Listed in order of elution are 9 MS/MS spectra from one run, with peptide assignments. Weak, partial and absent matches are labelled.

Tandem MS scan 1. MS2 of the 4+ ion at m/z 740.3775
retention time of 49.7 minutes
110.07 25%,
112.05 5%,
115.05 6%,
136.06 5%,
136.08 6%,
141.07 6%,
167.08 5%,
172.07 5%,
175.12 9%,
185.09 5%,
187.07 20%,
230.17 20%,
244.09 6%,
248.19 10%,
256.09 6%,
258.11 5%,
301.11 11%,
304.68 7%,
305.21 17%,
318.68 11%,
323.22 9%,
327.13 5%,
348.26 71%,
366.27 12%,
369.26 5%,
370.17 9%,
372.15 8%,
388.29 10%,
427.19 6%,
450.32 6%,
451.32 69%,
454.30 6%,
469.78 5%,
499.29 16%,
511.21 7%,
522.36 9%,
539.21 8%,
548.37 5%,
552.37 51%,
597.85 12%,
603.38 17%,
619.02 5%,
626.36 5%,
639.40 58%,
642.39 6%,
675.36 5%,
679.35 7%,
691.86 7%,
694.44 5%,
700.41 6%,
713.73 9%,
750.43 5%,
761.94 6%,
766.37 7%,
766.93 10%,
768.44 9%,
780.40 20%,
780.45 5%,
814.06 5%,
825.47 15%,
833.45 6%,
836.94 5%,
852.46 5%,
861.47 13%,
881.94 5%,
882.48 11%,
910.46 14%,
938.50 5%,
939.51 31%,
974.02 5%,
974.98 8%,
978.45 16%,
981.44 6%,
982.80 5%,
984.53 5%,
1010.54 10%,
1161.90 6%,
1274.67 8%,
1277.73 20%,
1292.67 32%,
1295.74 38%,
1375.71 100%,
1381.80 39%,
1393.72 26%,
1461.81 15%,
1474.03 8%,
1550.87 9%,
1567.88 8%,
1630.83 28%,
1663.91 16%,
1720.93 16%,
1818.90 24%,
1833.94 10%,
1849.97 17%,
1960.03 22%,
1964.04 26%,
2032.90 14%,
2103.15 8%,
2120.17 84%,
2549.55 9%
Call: [+304.2071]-K[+304.2071]TS[+79.9663]GTETPSANGEAGGGESTK[+304.2071] 75%; alternatively [+304.2071]-K[+304.2071]T[+79.9663]SGTETPSANGEAGGGESTK[+304.2071] 20%
The doubt is over which residue is modified.
Ion assignments, assuming the first: 1375.71 -> b7-H2O, 451.32 -> y1, 639.40 -> y3, 552.37 -> y2, 1295.74 -> b7-H3PO4, 1292.67 -> b6, 939.51 -> y7, 1630.83 -> b10-H2O, 1393.72 -> b7, 780.40 -> b9-H2O 2+, 305.21 -> cleaved tag, 825.47 -> y5, 910.46 -> b12 2+, 861.47 -> b12-H3PO4 2+, 597.85 -> b6-H3PO4 2+, 301.11 -> internal-NGE, 882.48 -> y6, 1010.54 -> y8, 1550.87 -> b10-H3PO4, 768.44 -> y4, 370.17 -> internal-PSAN, 974.98 -> b13 2+, 1274.67 -> b6-H2O, 372.15 -> internal-ANGE, 427.19 -> internal-PSANG, 454.30 -> b3-H3PO4 2+, 244.09 -> internal-GGE, 369.26 -> b1 2+, 258.11 -> internal-GEA, 750.43 -> y4-H2O, 172.07 -> internal-GGG, 881.94 -> b11 2+

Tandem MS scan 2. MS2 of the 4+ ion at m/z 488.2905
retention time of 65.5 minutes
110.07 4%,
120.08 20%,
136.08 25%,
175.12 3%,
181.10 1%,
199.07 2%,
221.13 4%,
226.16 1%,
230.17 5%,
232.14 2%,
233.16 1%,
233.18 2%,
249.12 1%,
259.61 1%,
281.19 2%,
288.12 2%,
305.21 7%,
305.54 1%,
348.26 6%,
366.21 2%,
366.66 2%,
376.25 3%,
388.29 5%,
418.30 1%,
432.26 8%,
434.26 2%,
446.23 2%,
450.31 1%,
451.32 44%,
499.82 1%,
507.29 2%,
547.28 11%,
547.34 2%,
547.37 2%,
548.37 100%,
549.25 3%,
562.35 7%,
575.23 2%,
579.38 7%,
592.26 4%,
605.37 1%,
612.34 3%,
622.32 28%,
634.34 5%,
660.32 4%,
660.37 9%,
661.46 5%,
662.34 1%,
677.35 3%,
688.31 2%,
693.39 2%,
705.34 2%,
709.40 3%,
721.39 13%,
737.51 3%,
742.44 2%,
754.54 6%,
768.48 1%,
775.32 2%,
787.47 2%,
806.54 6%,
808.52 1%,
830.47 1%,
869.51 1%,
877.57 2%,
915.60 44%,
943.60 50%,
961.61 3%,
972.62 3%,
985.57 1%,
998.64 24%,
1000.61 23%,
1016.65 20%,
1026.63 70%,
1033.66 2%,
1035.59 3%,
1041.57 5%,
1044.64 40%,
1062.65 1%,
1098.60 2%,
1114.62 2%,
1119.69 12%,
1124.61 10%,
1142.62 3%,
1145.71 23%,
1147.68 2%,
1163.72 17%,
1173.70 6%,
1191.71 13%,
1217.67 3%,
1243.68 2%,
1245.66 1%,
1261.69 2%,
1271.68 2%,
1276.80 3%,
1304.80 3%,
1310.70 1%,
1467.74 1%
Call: [+304.2071]-K[+304.2071]S[+79.9663]HTFLPK[+304.2071] 98%
Intensity explained: 40% | Residues the ladder does not order: S2-H3
Ion assignments: 548.37 -> y2, 943.60 -> b3-H3PO4, 451.32 -> y1, 1044.64 -> b4-H3PO4, 120.08 -> immonium F, 1191.71 -> b5-H3PO4, 1124.61 -> b4-H2O, 305.21 -> cleaved tag, 806.54 -> b2-H3PO4, 1041.57 -> b3, 661.46 -> y3, 110.07 -> immonium H, 1142.62 -> b4, 737.51 -> b1, 1304.80 -> b6-H3PO4, 1114.62 -> a4, 1271.68 -> b5-H2O, 226.16 -> y1 2+, 808.52 -> y4

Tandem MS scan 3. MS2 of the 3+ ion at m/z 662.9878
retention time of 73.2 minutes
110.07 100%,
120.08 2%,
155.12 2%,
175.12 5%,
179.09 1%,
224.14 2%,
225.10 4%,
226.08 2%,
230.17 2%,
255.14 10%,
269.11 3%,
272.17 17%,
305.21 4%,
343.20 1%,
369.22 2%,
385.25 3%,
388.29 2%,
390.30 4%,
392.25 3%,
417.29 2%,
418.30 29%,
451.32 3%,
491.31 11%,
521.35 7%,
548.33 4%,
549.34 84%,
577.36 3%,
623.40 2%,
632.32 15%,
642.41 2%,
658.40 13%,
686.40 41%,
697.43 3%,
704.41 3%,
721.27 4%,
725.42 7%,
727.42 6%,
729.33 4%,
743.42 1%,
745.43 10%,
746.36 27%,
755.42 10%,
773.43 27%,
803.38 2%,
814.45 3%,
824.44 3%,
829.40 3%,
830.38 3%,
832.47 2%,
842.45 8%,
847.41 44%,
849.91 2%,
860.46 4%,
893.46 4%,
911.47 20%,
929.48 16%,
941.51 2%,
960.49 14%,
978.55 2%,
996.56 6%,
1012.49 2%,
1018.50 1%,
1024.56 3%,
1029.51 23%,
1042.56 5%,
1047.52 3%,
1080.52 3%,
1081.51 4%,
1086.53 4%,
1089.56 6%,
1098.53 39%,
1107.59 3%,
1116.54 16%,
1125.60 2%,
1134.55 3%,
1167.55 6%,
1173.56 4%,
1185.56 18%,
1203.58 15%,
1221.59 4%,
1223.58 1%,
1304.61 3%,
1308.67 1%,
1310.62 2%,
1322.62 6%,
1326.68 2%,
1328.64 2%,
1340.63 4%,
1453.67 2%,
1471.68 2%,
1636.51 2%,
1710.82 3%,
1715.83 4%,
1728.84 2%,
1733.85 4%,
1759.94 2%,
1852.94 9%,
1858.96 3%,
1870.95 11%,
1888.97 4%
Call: [+304.2071]-LMHSSS[+79.9663]LTNSC[+57.0215]IPR 90%; alternatively [+304.2071]-LMHSS[+79.9663]SLTNSC[+57.0215]IPR 10%
The doubt is over which residue is modified.
Intensity explained: 67% | Residues the ladder does not order: S10-C11
Ion assignments, assuming the first: 110.07 -> immonium H, 549.34 -> b2, 847.41 -> y7, 686.40 -> b3, 418.30 -> b1, 746.36 -> y6, 773.43 -> b4, 1029.51 -> y9-H3PO4, 272.17 -> y2, 929.48 -> b6-H3PO4, 1116.54 -> y10-H3PO4, 632.32 -> y5, 1203.58 -> y11-H3PO4, 960.49 -> y8, 658.40 -> a3, 755.42 -> b4-H2O, 255.14 -> y2-NH3, 745.43 -> a4, 842.45 -> b5-H2O, 521.35 -> a2, 175.12 -> y1, 1042.56 -> b7-H3PO4, 1340.63 -> y12-H3PO4, 305.21 -> cleaved tag, 390.30 -> a1, 860.46 -> b5, 225.10 -> internal-HS, 729.33 -> y6-NH3, 385.25 -> y3, 269.11 -> internal-MH, 829.40 -> y7-H2O, 830.38 -> y7-NH3, 1471.68 -> y13-H3PO4, 832.47 -> a5, 1223.58 -> b8-H2O

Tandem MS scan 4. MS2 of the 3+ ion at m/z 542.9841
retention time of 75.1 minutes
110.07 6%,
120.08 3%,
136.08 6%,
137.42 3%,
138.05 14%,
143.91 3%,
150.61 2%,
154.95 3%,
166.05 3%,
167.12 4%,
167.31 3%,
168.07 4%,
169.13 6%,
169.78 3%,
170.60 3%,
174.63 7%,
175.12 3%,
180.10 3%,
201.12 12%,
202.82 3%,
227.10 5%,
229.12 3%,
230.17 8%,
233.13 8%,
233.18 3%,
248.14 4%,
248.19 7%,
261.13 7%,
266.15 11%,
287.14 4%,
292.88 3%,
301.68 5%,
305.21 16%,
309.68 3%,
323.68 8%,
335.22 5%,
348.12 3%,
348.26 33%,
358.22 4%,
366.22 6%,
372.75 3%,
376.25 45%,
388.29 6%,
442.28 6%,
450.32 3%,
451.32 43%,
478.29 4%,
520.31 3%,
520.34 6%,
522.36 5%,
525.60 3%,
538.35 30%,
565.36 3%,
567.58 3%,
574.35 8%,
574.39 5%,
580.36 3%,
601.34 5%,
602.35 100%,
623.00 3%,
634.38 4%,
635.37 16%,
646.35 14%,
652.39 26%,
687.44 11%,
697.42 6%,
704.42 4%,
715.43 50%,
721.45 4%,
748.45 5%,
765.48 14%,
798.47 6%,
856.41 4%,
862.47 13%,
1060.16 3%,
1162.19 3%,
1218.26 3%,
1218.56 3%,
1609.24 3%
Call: [+304.2071]-APEIM[+15.9949]LNSK[+304.2071] 99%
Intensity explained: 63% | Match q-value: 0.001 | Residues the ladder does not order: P2-E3
Ion assignments: 602.35 -> b3, 715.43 -> b4, 376.25 -> b1, 451.32 -> y1, 348.26 -> a1, 538.35 -> y2, 652.39 -> y3, 305.21 -> cleaved tag, 635.37 -> y3-NH3, 765.48 -> y4, 862.47 -> b5, 687.44 -> a4, 233.13 -> internal-IM[+15.9949]-CO, 574.35 -> a3, 261.13 -> internal-IM[+15.9949], 798.47 -> b5-CH4SO, 697.42 -> b4-H2O, 520.34 -> y2-H2O, 748.45 -> y4-NH3, 227.10 -> internal-PE, 634.38 -> y3-H2O

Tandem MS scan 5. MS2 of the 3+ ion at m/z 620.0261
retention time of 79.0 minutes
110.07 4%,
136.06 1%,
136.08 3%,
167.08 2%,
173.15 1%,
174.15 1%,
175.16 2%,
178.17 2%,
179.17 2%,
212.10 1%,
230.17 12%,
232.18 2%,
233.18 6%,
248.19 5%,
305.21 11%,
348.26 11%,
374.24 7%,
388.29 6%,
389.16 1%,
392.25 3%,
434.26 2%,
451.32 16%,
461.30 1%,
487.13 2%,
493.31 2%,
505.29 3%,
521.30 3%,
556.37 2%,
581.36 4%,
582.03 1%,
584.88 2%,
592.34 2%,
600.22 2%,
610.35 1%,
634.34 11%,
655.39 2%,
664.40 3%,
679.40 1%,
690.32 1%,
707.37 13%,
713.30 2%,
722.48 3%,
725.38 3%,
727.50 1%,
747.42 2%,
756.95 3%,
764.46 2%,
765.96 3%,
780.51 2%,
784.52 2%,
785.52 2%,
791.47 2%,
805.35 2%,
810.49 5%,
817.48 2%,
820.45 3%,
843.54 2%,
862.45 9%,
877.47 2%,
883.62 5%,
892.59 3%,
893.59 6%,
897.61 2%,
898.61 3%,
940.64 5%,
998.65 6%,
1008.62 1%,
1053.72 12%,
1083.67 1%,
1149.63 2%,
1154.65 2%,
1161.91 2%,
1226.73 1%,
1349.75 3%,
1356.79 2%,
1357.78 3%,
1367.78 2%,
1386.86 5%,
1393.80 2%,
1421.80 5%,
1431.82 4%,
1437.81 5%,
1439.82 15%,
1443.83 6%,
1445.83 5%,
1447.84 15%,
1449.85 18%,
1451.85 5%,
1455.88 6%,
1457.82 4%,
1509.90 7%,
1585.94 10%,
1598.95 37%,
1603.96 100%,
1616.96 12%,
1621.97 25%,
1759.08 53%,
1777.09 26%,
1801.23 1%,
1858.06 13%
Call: [+304.2071]-S[+79.9663]FADIGK[+304.2071]K[+304.2071] 90%
Intensity explained: 15% | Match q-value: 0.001 | Residues the ladder does not order: F2-A3
Ion assignments: 451.32 -> y1, 707.37 -> b4-H3PO4, 1858.06 -> parent, 1053.72 -> y4, 305.21 -> cleaved tag, 1386.86 -> y7, 883.62 -> y2, 940.64 -> y3, 521.30 -> b2-H3PO4, 820.45 -> b5-H3PO4, 877.47 -> b6-H3PO4, 805.35 -> b4, 592.34 -> b3-H3PO4, 655.39 -> b7-H3PO4 2+, 584.88 -> y5 2+, 690.32 -> b3

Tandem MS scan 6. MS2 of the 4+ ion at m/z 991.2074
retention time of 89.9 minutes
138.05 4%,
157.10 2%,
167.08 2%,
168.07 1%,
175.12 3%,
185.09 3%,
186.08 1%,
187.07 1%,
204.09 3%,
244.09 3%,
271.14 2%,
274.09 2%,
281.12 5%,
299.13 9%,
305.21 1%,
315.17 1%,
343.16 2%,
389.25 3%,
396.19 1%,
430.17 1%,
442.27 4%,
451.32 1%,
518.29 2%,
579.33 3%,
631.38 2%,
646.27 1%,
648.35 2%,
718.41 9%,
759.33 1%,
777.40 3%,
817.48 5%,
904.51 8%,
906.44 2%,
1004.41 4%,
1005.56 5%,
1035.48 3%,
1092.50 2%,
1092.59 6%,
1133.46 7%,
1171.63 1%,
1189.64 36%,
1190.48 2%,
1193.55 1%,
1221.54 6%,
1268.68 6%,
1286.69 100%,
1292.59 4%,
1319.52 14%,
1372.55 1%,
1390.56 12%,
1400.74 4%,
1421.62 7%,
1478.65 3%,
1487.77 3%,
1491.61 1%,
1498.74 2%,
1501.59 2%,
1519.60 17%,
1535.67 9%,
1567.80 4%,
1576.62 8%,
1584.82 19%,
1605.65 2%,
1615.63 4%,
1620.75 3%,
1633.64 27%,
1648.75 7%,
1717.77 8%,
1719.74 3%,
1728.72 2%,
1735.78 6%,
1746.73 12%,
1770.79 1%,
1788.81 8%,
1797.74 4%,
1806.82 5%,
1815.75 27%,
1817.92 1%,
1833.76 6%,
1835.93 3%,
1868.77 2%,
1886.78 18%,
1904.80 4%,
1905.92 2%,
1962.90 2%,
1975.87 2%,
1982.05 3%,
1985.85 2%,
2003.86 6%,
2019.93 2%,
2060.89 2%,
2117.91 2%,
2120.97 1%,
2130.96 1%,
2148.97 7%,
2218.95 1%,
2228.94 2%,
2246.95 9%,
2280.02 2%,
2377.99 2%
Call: [+304.2071]-HHS[+79.9663]EEEGEAEGGLSAVGGEMPSNPPSTSVSLETLR 99%
Intensity explained: 91% | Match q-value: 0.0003 | Residues the ladder does not order: S3-E5, T33-L34
Ion assignments: 1286.69 -> y12, 1189.64 -> y11, 1815.75 -> b14-H2O, 1633.64 -> b12, 1584.82 -> y15, 1886.78 -> b15-H2O, 1519.60 -> b10, 1319.52 -> b8, 1390.56 -> b9, 1746.73 -> b13, 2246.95 -> b19, 718.41 -> y6, 1535.67 -> b12-H3PO4, 299.13 -> internal-PSN, 1576.62 -> b11, 1788.81 -> b33-H3PO4 2+, 904.51 -> y8, 1421.62 -> b10-H3PO4, 2148.97 -> b19-H3PO4, 1133.46 -> b6, 1648.75 -> b13-H3PO4, 1092.59 -> y10, 2003.86 -> b16, 1833.76 -> b14, 1735.78 -> b14-H3PO4, 1221.54 -> b8-H3PO4, 1268.68 -> y12-H2O, 1005.56 -> y9, 817.48 -> y7, 281.12 -> internal-PSN-H2O, 1806.82 -> b15-H3PO4, 1292.59 -> b9-H3PO4, 1567.80 -> y15-NH3, 1904.80 -> b15, 1615.63 -> b12-H2O, 1004.41 -> b5, 442.27 -> b1, 1400.74 -> y13, 175.12 -> y1, 1478.65 -> b11-H3PO4, 579.33 -> b2, 1487.77 -> y14, 1035.48 -> b6-H3PO4, 389.25 -> y3, 244.09 -> internal-EGG, 777.40 -> b4-H3PO4, 185.09 -> internal-PS, 1501.59 -> b10-H2O, 167.08 -> internal-PS-H2O, 2019.93 -> b18-H3PO4, 906.44 -> b5-H3PO4, 1728.72 -> b13-H2O, 1985.85 -> b16-H2O, 2377.99 -> b20, 1962.90 -> b17-H3PO4, 518.29 -> y4, 2280.02 -> b20-H3PO4, 1605.65 -> a12, 2117.91 -> b18, 2060.89 -> b17, 157.10 -> internal-VG, 1092.50 -> b7-H3PO4, 2228.94 -> b19-H2O, 1190.48 -> b7, 648.35 -> b3-H3PO4, 631.38 -> y5, 343.16 -> internal-VGGE, 1975.87 -> a16, 430.17 -> internal-MPSN, 1491.61 -> a10, 396.19 -> internal-PSNP, 315.17 -> internal-GGLS, 305.21 -> cleaved tag, 1372.55 -> b9-H2O, 2218.95 -> a19, 1171.63 -> y11-H2O, 187.07 -> internal-EG

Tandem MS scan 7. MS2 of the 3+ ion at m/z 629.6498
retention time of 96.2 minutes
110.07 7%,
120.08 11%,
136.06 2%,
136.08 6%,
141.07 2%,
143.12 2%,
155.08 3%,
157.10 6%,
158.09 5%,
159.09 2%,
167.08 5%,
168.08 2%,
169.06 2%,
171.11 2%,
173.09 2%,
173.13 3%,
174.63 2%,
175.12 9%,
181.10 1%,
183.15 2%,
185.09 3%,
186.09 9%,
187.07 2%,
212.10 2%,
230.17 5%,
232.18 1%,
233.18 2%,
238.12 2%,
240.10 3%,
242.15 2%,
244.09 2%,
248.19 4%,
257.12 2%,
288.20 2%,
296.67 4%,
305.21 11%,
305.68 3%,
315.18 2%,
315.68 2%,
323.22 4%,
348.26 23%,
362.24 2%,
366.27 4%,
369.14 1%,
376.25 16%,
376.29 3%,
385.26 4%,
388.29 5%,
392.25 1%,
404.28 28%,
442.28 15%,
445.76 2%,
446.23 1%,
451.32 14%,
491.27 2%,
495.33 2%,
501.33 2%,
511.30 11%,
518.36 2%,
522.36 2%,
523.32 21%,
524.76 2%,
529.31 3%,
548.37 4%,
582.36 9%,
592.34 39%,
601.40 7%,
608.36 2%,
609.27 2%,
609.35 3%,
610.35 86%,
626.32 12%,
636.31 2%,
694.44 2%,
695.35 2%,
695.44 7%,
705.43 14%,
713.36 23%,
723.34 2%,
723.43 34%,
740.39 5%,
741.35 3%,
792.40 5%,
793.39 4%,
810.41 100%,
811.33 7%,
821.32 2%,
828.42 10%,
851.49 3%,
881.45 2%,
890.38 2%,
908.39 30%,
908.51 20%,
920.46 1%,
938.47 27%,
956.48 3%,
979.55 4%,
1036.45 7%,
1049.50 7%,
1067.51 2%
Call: [+304.2071]-AFSIQGAPSDS[+79.9663]GPLR 98%
Intensity explained: 73% | Residues the ladder does not order: S9-D10
Ion assignments: 810.41 -> y8-H3PO4, 610.35 -> b3, 592.34 -> b3-H2O, 723.43 -> b4, 908.39 -> y8, 938.47 -> y10-H3PO4, 348.26 -> a1, 713.36 -> y7-H3PO4, 523.32 -> b2, 908.51 -> b6, 376.25 -> b1, 442.28 -> y4, 705.43 -> b4-H2O, 626.32 -> y6-H3PO4, 120.08 -> immonium F, 511.30 -> y5-H3PO4, 305.21 -> cleaved tag, 175.12 -> y1, 186.09 -> internal-QG, 582.36 -> a3, 695.44 -> a4, 811.33 -> y7, 1036.45 -> y10, 157.10 -> internal-PS-CO, 158.09 -> y1-NH3, 167.08 -> internal-PS-H2O, 979.55 -> b7, 385.26 -> y3, 851.49 -> b5, 155.08 -> internal-GP, 185.09 -> internal-PS, 609.27 -> y5, 242.15 -> internal-IQ, 495.33 -> a2, 881.45 -> y9-H3PO4, 288.20 -> y2, 257.12 -> internal-QGA, 890.38 -> y8-H2O

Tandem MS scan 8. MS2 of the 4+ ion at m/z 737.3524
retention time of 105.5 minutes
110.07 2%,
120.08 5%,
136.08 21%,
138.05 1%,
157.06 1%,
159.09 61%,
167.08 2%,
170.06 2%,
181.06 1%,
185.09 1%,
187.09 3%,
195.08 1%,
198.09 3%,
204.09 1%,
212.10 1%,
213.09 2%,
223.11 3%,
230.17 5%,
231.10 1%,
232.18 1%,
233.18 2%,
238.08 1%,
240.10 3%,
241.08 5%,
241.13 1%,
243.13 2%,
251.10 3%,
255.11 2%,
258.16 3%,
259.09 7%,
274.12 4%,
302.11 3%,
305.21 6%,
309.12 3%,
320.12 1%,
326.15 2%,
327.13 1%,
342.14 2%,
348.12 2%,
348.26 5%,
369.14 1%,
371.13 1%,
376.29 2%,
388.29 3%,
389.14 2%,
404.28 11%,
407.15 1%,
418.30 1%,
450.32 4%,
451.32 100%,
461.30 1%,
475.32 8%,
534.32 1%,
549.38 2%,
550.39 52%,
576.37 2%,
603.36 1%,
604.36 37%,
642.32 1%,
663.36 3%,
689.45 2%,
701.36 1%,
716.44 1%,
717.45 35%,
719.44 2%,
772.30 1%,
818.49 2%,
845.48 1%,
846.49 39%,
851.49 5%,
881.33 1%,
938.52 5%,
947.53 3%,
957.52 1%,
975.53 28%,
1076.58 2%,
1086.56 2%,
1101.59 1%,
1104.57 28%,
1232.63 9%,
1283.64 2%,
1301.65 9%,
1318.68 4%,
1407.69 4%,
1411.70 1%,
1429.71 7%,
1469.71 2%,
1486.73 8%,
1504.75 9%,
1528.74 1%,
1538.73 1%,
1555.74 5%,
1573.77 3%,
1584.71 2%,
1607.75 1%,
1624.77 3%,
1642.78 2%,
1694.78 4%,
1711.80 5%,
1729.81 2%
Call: [+304.2071]-VAELEEEQS[+79.9663]QGSSSYSDWVK[+304.2071] 75%; alternatively [+304.2071]-VAELEEEQSQGS[+79.9663]SSYSDWVK[+304.2071] 10%; alternatively [+304.2071]-VAELEEEQSQGSS[+79.9663]SYSDWVK[+304.2071] 5%; alternatively [+304.2071]-VAELEEEQSQGSSS[+79.9663]YSDWVK[+304.2071] 5%
The doubt is over which residue is modified.
Ion assignments, assuming the first: 451.32 -> y1, 159.09 -> immonium W, 550.39 -> y2, 846.49 -> b5, 604.36 -> b3, 717.45 -> b4, 975.53 -> b6, 1104.57 -> b7, 136.08 -> immonium Y, 404.28 -> b1, 1301.65 -> b9-H3PO4, 1232.63 -> b8, 1486.73 -> b11-H3PO4, 475.32 -> b2, 1429.71 -> b10-H3PO4, 259.09 -> internal-EE, 305.21 -> cleaved tag, 938.52 -> y5, 851.49 -> y4, 241.08 -> internal-EE-H2O, 274.12 -> internal-DW-CO, 302.11 -> internal-DW, 223.11 -> internal-SY-CO, 1573.77 -> b12-H3PO4, 251.10 -> internal-SY, 947.53 -> a6, 719.44 -> y3-NH3, 389.14 -> internal-SDW, 576.37 -> a3, 689.45 -> a4, 818.49 -> a5, 1086.56 -> b7-H2O, 376.29 -> a1, 243.13 -> internal-EL, 1076.58 -> a7, 1584.71 -> b11, 957.52 -> b6-H2O, 231.10 -> internal-EE-CO, 371.13 -> internal-SDW-H2O, 1101.59 -> y6

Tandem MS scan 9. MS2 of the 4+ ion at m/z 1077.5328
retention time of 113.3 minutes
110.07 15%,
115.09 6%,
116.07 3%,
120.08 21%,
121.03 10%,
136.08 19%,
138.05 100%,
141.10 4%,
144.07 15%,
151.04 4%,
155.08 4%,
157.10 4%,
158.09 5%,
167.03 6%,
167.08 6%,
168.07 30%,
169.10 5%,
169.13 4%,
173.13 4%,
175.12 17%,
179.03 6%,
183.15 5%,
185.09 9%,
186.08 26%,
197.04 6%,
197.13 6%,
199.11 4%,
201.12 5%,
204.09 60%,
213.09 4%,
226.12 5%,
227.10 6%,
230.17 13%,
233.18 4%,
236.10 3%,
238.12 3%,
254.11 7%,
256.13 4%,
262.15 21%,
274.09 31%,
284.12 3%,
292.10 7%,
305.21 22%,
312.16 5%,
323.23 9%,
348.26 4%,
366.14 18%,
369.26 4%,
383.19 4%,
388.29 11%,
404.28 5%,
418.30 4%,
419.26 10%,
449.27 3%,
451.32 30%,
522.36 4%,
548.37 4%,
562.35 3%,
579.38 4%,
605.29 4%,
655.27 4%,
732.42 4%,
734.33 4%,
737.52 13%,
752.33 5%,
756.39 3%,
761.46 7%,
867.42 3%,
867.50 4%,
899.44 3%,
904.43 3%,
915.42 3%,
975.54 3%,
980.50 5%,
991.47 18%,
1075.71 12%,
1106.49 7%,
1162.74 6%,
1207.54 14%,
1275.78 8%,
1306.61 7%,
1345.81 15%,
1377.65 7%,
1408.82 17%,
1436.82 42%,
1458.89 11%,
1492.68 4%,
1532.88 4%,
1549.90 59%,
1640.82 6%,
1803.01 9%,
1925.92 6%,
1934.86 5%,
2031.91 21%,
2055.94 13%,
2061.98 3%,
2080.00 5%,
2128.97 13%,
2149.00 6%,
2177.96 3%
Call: [+304.2071]-K[+304.2071]PAGISNC[+57.0215]LPSSFLPPPES[+79.9663]FDAVTDSGIEEVDSR 95%
Intensity explained: 35% | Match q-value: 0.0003 | Residues the ladder does not order: P2-I5, N7-C8, P10-S11, S12-F20, G27-I28, E30-D32
Ion assignments: 1549.90 -> b9, 1436.82 -> b8, 305.21 -> cleaved tag, 2031.91 -> y19-H3PO4, 262.15 -> y2, 120.08 -> immonium F, 991.47 -> y9, 1408.82 -> a8, 175.12 -> y1, 1207.54 -> y11, 2128.97 -> y20-H3PO4, 737.52 -> b1, 1075.71 -> b5, 1803.01 -> b12-H2O, 1377.65 -> y13, 1306.61 -> y12, 1106.49 -> y10, 1162.74 -> b6, 158.09 -> y1-NH3, 226.12 -> internal-PAG, 1934.86 -> y18-H3PO4, 605.29 -> y5, 1492.68 -> y14, 369.26 -> b1 2+, 867.50 -> b11 2+, 1532.88 -> b9-NH3, 734.33 -> y6, 975.54 -> b13-H2O 2+, 904.43 -> y8

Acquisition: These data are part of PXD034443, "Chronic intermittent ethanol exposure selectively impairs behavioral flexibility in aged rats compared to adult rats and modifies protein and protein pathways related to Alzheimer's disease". Organism: Rattus norvegicus. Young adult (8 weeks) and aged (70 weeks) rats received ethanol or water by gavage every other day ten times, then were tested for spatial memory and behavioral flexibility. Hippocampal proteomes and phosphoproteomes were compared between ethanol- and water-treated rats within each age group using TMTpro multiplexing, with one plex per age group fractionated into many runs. Experimental condition: material: hippocampus; time: aged (70 weeks old at start); extract: phosphopeptide enrichment; tmt mix: ethanol gavage and water gavage rats; fraction: 5. Protease used: trypsin. Instrument = Q Exactive HF.